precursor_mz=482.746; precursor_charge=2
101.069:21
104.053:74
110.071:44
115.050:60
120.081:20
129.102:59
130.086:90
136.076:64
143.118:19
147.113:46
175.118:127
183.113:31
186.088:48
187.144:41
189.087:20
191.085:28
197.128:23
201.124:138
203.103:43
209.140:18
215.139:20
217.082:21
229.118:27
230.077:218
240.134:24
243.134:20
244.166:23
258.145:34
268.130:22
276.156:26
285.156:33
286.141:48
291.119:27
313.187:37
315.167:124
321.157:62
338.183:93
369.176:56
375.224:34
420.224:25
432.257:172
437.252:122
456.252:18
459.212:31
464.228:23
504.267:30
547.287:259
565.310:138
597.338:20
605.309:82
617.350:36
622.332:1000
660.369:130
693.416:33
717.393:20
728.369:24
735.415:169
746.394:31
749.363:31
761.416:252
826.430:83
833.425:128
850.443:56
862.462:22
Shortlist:
#1 GGDLGQVYR [near certain, 99%]
PTMs: none
Molecular formula: C41H65N13O14
Explained intensity: 51%
Bonds covered: 7 of 8
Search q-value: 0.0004
Neutral mass: 963.477 Da
Specificity: one end was not made by the enzyme
Peaks accounted for:
101.069:21 = ?
104.053:74 = ?
110.071:44 = ?
115.050:60 = b2
120.081:20 = ?
129.102:59 = ?
130.086:90 = ?
136.076:64 = Imm-Y
143.118:19 = ?
147.113:46 = ?
175.118:127 = y1
183.113:31 = ?
186.088:48 = internal GQ
187.144:41 = ?
189.087:20 = ?
191.085:28 = ?
197.128:23 = ?
201.124:138 = internal DL-28
203.103:43 = ?
209.140:18 = ?
215.139:20 = ?
217.082:21 = ?
229.118:27 = internal DL
230.077:218 = b3
240.134:24 = ?
243.134:20 = ?
244.166:23 = ?
258.145:34 = ?
268.130:22 = ?
276.156:26 = ?
285.156:33 = internal GQV
286.141:48 = internal GDL
291.119:27 = ?
313.187:37 = ?
315.167:124 = ?
321.157:62 = y2-17
338.183:93 = y2
369.176:56 = ?
375.224:34 = ?
420.224:25 = y3-17
432.257:172 = ?
437.252:122 = y3
456.252:18 = ?
459.212:31 = ?
464.228:23 = ?
504.267:30 = ?
547.287:259 = ?
565.310:138 = y4
597.338:20 = ?
605.309:82 = y5-17
617.350:36 = ?
622.332:1000 = y5
660.369:130 = ?
693.416:33 = ?
717.393:20 = ?
728.369:24 = ?
735.415:169 = y6
746.394:31 = ?
749.363:31 = ?
761.416:252 = ?
826.430:83 = ?
833.425:128 = ?
850.443:56 = y7
862.462:22 = ?

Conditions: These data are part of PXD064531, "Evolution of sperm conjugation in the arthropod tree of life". Experimental condition: organism: Cuerna striata; material: spermatostyles (pooled from several males); extract: SDS-PAGE gel slice, in-gel tryptic digest; fraction: gel slice 3. Protease: trypsin. MS/MS acquired on Orbitrap Fusion Lumos.